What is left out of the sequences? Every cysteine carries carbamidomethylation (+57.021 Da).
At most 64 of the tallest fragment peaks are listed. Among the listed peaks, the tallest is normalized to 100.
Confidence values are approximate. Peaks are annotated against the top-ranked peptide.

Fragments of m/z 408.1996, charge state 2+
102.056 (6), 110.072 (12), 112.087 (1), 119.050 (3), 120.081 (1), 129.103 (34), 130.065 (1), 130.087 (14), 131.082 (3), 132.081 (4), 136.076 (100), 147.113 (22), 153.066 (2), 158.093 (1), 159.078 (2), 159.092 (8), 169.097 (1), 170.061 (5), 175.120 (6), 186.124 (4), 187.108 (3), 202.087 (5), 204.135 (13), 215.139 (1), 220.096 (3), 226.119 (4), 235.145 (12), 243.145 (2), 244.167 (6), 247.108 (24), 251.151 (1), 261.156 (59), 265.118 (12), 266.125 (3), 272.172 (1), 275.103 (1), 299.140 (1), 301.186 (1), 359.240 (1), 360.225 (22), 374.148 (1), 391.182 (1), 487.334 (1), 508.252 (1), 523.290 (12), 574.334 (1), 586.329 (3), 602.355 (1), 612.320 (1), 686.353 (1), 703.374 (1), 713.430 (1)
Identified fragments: 147.113 y1, 204.135 y2, 261.156 y3, 360.225 y4, 523.290 y5, 686.353 y6, 129.103 y1-H2O, 130.087 y1-NH3, 186.124 y2-H2O, 187.108 y2-NH3, 243.145 y3-H2O, 275.103 b2-H2O, 102.056 a1, 265.118 a2, 136.076 immonium Y
Best match: EYYVGGK [very strong]
Share of listed intensity explained: 70%
Bonds covered: 6 of 6
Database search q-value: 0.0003
Protein's organism: Neurospora crassa
Observed mass: 814.385 Da

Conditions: The sample was sourced from Neurospora crassa. Sample details: strain: FGSC 2489; genotype: wild type; medium: Vogel's salts, pre-grown on 2% sucrose; treatment: cellobiose; dose: 0.5%; time: 2 minute. Digested with trypsin. The spectra were recorded on Q Exactive.